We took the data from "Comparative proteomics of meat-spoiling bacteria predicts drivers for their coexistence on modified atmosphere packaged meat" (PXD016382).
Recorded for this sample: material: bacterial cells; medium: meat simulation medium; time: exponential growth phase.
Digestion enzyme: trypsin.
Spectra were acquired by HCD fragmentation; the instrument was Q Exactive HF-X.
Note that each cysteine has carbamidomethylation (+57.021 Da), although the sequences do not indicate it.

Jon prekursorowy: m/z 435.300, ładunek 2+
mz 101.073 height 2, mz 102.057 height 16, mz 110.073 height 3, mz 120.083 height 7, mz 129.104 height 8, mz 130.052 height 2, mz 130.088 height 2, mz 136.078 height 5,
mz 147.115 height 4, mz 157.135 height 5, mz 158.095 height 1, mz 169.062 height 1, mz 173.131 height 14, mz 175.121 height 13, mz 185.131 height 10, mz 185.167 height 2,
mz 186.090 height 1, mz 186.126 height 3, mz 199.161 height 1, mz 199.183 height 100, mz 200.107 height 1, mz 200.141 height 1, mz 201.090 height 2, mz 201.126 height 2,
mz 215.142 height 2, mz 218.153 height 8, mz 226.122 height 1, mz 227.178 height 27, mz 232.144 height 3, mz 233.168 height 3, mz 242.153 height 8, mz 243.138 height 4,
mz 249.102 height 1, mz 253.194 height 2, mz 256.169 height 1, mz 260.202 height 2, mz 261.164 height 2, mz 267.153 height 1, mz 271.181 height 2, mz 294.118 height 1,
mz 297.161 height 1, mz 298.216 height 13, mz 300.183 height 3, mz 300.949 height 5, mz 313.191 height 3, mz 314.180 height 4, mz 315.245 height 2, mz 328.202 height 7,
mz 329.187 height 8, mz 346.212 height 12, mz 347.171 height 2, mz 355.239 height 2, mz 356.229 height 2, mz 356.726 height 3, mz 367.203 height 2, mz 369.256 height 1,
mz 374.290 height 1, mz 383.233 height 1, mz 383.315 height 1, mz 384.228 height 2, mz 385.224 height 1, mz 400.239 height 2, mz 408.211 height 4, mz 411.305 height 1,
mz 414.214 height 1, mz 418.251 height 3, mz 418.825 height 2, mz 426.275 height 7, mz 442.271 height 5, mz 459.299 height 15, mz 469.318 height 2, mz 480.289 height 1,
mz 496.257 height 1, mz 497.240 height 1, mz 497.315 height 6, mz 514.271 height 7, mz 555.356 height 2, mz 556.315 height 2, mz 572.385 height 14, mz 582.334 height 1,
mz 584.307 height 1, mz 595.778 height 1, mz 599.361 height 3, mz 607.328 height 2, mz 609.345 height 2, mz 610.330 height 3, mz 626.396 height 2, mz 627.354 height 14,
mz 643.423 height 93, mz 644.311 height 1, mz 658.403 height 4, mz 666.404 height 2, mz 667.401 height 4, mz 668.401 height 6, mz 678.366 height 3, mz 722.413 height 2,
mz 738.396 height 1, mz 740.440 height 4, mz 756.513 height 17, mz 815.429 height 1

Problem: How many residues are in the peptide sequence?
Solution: 8 residues long.

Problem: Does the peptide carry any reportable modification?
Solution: No, none.

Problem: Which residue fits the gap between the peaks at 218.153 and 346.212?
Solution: Between the peaks lies a gap of 128.059, matching glutamine (Q), for which the residue mass is 128.059.

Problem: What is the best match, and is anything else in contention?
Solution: IIALLQAK - 99%

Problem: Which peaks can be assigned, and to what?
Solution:
147.115  y1
218.153  y2
346.212  y3
459.299  y4
572.385  y5
643.423  y6
756.513  y7
227.178  b2
298.216  b3
411.305  b4
129.104  y1-H2O
130.088  y1-NH3
200.141  y2-H2O
201.126  y2-NH3
328.202  y3-H2O
329.187  y3-NH3
442.271  y4-NH3
555.356  y5-NH3
626.396  y6-NH3
199.183  a2
157.135  internal-IA-CO
185.131  internal-IA
200.107  internal-QA
242.153  internal-LQ
313.191  internal-LQA
355.239  internal-LLQ
426.275  internal-ALLQ
101.073  Imm-Q

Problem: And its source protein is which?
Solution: Magnesium-transporting ATPase, P-type 1 (mgtA, A0AAW9K3E9, Carnobacterium maltaromaticum), residues 598 to 605.

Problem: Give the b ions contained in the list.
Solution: b2, b3 and b4.